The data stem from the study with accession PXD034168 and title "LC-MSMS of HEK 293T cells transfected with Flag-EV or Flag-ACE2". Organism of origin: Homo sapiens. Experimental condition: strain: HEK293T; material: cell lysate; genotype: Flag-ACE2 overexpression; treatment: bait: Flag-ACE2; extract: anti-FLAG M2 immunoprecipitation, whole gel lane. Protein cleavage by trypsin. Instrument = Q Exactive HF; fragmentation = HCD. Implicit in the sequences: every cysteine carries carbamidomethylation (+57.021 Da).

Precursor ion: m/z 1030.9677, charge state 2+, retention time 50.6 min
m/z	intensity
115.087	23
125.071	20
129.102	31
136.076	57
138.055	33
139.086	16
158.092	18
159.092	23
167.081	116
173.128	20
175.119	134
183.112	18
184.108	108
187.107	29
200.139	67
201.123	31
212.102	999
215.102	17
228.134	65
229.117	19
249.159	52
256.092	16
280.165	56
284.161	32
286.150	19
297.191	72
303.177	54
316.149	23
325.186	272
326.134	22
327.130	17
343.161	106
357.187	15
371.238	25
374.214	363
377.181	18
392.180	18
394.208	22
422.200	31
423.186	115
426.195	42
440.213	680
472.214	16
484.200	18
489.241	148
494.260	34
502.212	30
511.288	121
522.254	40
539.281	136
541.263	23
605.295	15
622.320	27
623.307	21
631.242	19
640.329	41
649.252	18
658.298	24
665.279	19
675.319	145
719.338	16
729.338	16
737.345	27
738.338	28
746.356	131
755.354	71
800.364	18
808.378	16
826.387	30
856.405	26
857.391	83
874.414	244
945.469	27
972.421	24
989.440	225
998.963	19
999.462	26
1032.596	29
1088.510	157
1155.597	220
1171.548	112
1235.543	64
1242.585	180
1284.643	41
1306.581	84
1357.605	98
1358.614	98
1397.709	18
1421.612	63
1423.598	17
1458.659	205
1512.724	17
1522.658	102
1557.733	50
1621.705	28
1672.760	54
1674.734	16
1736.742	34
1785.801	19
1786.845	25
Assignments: 175.119 = y1 | 303.177 = y2 | 374.214 = y3 | 489.241 = y4 | 675.319 = y5 | 746.356 = y6 | 874.414 = y7 | 989.440 = y8 | 1088.510 = y9 | 1235.543 = y10 | 1306.581 = y11 | 1421.612 = y12 | 1522.658 = y13 | 1736.742 = y15 | 212.102 = b2 | 325.186 = b3 | 440.213 = b4 | 539.281 = b5 | 640.329 = b6 | 755.354 = b7 | 826.387 = b8 | 158.092 = y1-NH3 | 286.150 = y2-NH3 | 357.187 = y3-NH3 | 472.214 = y4-NH3 | 658.298 = y5-NH3 | 856.405 = y7-H2O | 857.391 = y7-NH3 | 972.421 = y8-NH3 | 1171.548 = y10-CH4SO | 1242.585 = y11-CH4SO | 1357.605 = y12-CH4SO | 1458.659 = y13-CH4SO | 1557.733 = y14-CH4SO | 1672.760 = y15-CH4SO | 422.200 = b4-H2O | 423.186 = b4-NH3 | 522.254 = b5-NH3 | 622.320 = b6-H2O | 623.307 = b6-NH3 | 737.345 = b7-H2O | 808.378 = b8-H2O | 184.108 = a2 | 297.191 = a3 | 511.288 = a5 | 998.963 = parent-CH4SO 2+ | 173.128 = internal VT-CO | 183.112 = internal VT-H2O | 187.107 = internal DV-CO | 200.139 = internal NI-CO | 201.123 = internal VT | 215.102 = internal DV | 228.134 = internal NI | 229.117 = internal ID | 316.149 = internal DVT | 343.161 = internal NID | 159.092 = W immonium | 999.462 = parent-CH4SO 2+ isotope | 1358.614 = y12-CH4SO isotope
Hits:
1) PNIDVTDAM[+15.9949]VDQAWDAQR [0.99]
Mods: oxidation on M9 | Error: -2.9 ppm | Intensity explained: 82% | Cleavages seen: 16 of 17 | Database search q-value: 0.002 | Organism: Homo sapiens | Neutral mass: 2059.921 Da | Order not shown by the fragments: P1-N2